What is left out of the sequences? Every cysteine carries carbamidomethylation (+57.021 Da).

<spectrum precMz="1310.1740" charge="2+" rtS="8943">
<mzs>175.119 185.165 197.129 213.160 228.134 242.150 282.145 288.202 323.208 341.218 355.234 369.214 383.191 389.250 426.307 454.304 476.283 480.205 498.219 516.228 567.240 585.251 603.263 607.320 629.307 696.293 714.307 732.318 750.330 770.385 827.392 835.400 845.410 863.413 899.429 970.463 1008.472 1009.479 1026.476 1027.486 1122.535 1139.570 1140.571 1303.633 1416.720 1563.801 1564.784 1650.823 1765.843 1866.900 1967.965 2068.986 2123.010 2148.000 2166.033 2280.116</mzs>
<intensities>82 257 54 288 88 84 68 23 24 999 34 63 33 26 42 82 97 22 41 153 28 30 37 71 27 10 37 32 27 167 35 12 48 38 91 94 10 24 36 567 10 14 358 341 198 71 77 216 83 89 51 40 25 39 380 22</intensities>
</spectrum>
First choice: LVQLPTTTDSFLYLGAEYMSTIR
Confidence in the match: 0.99
PTMs: none | Formula: C119H187N27O37S | Intensity explained: 85% | Backbone bonds with an ion: 20 of 22 | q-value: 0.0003 | Observed mass: 2618.333 Da | Order not fixed by the main ion series: L1-V2
Fragment matches: {"175.119": "y1", "185.165": "a2", "213.160": "b2", "228.134": "internal VQ", "242.150": "internal QL", "288.202": "y2", "323.208": "b3-H2O", "341.218": "b3", "389.250": "y3", "426.307": "a4", "454.304": "b4", "476.283": "y4", "516.228": "internal PTTTD", "603.263": "internal PTTTDS", "607.320": "y5", "770.385": "y6", "899.429": "y7", "970.463": "y8", "1009.479": "y9-H2O", "1026.476": "y18-NH3^2", "1027.486": "y9", "1140.571": "y10", "1303.633": "y11", "1416.720": "y12", "1563.801": "y13", "1650.823": "y14", "1765.843": "y15", "1866.900": "y16", "2068.986": "y18", "2166.033": "y19"}

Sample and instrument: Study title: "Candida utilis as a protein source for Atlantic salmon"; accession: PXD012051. The sample comes from Salmo salar. Conditions of this sample: material: blood plasma. The proteins were cleaved with trypsin. Measurements were performed with Q Exactive as the instrument.